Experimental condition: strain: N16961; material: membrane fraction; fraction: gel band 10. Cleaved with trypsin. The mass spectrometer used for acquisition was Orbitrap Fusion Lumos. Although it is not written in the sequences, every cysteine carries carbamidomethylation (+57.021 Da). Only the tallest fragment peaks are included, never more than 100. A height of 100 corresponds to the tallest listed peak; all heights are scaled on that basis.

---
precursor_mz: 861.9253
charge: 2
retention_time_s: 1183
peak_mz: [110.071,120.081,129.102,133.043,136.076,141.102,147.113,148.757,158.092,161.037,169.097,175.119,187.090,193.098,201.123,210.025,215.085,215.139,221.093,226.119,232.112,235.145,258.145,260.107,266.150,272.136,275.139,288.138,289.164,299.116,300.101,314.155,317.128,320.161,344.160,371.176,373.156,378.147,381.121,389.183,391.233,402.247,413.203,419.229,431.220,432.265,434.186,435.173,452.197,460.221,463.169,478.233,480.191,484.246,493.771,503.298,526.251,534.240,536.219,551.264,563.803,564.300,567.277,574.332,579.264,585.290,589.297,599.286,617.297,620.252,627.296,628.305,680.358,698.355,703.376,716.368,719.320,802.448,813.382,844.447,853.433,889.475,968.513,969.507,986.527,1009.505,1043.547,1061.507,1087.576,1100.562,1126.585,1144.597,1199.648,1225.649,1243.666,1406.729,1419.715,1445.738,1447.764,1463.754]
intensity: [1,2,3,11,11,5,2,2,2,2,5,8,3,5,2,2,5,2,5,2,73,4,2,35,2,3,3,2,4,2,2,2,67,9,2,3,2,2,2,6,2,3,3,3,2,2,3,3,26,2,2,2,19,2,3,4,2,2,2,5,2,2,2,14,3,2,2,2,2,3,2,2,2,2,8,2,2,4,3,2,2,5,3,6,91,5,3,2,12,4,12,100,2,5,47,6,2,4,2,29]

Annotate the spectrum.
175.12: y1+ +R, 289.16: y2+ +N, 402.25: y3+ +I, 503.30: y4+ +T, 574.33: y5+ +A, 703.38: y6+ +E, 802.45: y7+ +V, 889.48: y8+ +S, 986.53: y9+ +P, 493.77: y9++, 1087.58: y10+ +T, 1144.60: y11+ +G, 1243.67: y12+ +V, 1406.73: y13+ +Y, 1463.75: y14+ +G, 260.11: b2+ +CV, 317.13: b3+ +G, 480.19: b4+ +Y, 579.26: b5+ +V, 158.09: y1-NH3+, 272.14: y2-NH3+, 968.51: y9-H2O+, 969.51: y9-NH3+, 1126.59: y11-H2O+, 1225.65: y12-H2O+, 1445.74: y14-H2O+, 299.12: b3-H2O+, 719.32: b7-H2O+, 133.04: a1+, 232.11: a2+, 452.20: a4+, 551.26: a5+, 193.10: int GY-CO, 215.14: int TI, 221.09: int GY, 258.15: int VGT, 320.16: int VGY, 413.20: int PSVE, 419.23: int VGYV, 585.29: int PSVEAT, 136.08: imm(Y)

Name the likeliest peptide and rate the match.
CVGYVGTPSVEATINR
How sure: 0.99
Not ruled out: none found

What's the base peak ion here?
That peak, m/z 1144.597, is y11+: the last 11 residues (GTPSVEATINR), charge 1+.

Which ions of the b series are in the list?
b2, b3, b4 and b5.

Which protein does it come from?
Delta 1-pyrroline-5-carboxylate dehydrogenase domain protein (VC_A1072, Q9KKN0), residues 157 to 172.